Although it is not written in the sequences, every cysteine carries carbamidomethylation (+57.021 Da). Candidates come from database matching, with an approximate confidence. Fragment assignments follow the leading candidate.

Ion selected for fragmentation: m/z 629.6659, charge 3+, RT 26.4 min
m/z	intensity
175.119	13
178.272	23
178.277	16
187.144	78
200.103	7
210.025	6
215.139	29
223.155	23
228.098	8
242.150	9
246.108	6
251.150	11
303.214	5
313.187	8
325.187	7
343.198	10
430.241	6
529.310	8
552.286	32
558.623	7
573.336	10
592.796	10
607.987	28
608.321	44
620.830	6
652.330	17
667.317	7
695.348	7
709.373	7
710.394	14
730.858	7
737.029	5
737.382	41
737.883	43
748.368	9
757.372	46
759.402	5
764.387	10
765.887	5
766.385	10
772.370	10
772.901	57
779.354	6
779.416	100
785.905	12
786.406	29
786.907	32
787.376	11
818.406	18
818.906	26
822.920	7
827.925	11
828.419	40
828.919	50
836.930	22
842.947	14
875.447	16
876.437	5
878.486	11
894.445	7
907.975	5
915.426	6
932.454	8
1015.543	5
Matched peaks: 175.119 = y1 +R | 573.336 = y5 | 710.394 = y6 +H | 779.416 = y7 +S(-h2o) | 878.486 = y8 +V | 1015.543 = y9 +H | 652.330 = y12(2+) +SSN | 737.382 = y14(2+) +GL | 772.901 = y15(2+) +A | 836.930 = y16(2+) +Q | 215.139 = b2 +TL | 343.198 = b3 +Q | 764.387 = y15-NH3(2+) | 827.925 = y16-H2O(2+) | 828.419 = y16-NH3(2+) | 325.187 = b3-H2O | 187.144 = a2 | 200.103 = internal QA | 242.150 = internal LQ | 313.187 = internal LQA | 737.883 = y14(2+) 13C | 828.919 = y16-NH3(2+) 13C
Leading candidate: TLQAGLSSNHVS(-h2o)HGEVLR
ID confidence: fairly confident, 90%
PTMs: dehydration on S12 | Calculated monoisotopic mass: 1885.9759 Da | Share of listed intensity explained: 51% | Bonds covered: 10 of 17 | Measured neutral mass: 1885.976 Da | Order not fixed by the main ion series: T1-L2, G5-L6, S7-N9, G14-L17

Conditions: Digestion protease: trypsin. Acquisition instrument: Orbitrap Fusion Lumos.